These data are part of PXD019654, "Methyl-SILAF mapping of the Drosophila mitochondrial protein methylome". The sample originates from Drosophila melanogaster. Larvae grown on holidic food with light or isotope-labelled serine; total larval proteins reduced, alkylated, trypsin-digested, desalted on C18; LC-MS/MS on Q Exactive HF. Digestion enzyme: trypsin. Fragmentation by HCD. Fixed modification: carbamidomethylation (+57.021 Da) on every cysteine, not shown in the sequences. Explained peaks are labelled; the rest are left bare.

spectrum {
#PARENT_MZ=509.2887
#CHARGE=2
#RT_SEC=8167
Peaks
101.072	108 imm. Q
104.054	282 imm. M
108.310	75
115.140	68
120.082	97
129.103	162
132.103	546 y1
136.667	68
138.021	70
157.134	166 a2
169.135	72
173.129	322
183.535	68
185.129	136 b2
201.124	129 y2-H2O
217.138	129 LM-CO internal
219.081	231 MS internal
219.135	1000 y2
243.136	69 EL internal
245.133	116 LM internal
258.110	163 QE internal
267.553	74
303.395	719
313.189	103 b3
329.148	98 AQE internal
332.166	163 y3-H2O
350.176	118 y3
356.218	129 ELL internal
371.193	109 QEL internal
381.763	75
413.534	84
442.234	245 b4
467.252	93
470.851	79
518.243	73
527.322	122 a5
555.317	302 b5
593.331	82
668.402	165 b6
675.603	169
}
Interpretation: LAQELLMSL
Chance of being right: 99%
Mods: none | Molecular formula: C45H80N10O14S | Explained intensity: 65% | Backbone bonds with an ion: 7 of 8 | Neutral mass: 1016.563 Da | Cleavage: one end was not made by the enzyme